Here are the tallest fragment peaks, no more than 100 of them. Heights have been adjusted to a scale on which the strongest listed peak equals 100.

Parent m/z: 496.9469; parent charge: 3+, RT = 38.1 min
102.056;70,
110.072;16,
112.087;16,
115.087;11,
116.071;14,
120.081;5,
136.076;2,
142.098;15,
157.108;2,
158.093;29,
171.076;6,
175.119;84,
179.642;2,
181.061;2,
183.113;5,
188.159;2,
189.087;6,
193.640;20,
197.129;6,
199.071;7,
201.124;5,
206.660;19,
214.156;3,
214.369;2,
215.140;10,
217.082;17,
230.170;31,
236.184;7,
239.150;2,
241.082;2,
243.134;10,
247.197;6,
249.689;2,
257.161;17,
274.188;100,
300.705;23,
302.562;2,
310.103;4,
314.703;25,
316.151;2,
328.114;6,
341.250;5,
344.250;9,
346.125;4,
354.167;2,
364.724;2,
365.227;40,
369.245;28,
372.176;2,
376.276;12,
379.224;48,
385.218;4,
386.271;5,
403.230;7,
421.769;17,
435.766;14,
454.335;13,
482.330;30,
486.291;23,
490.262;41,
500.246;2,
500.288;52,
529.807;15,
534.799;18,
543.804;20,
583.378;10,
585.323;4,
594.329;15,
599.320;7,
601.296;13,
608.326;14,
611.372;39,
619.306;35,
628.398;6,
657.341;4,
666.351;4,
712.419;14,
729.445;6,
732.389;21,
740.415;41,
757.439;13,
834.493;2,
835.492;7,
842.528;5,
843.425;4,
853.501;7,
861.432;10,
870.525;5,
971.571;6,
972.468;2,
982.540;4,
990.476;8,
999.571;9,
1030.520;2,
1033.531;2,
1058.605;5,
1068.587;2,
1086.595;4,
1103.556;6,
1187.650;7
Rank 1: (tmt)-RIEELESEVR - very high
Error: +2.8 ppm
Intensity explained: 71%
From protein: Homer protein homolog 2 (Homer2, Q9QWW1)
Order not shown by the fragments: none
Marked peaks:
102.056  E immonium
112.087  R-NH3 immonium
157.108  y1-H2O
158.093  y1-NH3
175.119  y1
189.087  internal ES-CO
193.640  b1²⁺
199.071  internal ES-H2O
215.140  internal IE-CO
217.082  internal ES
230.170  intact tag
243.134  internal IE
257.161  y2-NH3
274.188  y2
314.703  b3²⁺
316.151  internal SEV
328.114  internal ESE-H2O
346.125  internal ESE
354.167  internal IEE-H2O
372.176  internal IEE
379.224  b4²⁺
385.218  y3-H2O
386.271  b1
403.230  y3
435.766  b5²⁺
482.330  b2-NH3
490.262  y4
500.288  b6²⁺
534.799  b7-H2O²⁺
543.804  b7²⁺
599.320  b8-H2O²⁺
601.296  y5-H2O
608.326  b8²⁺
611.372  b3-NH3
619.306  y5
628.398  b3
729.445  a4
732.389  y6
740.415  b4-NH3
757.439  b4
842.528  a5
843.425  y7-H2O
853.501  b5-NH3
861.432  y7
870.525  b5
971.571  a6
972.468  y8-H2O
982.540  b6-NH3
990.476  y8
999.571  b6
1058.605  a7
1068.587  b7-H2O
1086.595  b7
1103.556  y9

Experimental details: Origin (species): Mus musculus. Sample details: material: skeletal muscle. Cleaved with trypsin. Spectrometer: Q Exactive HF.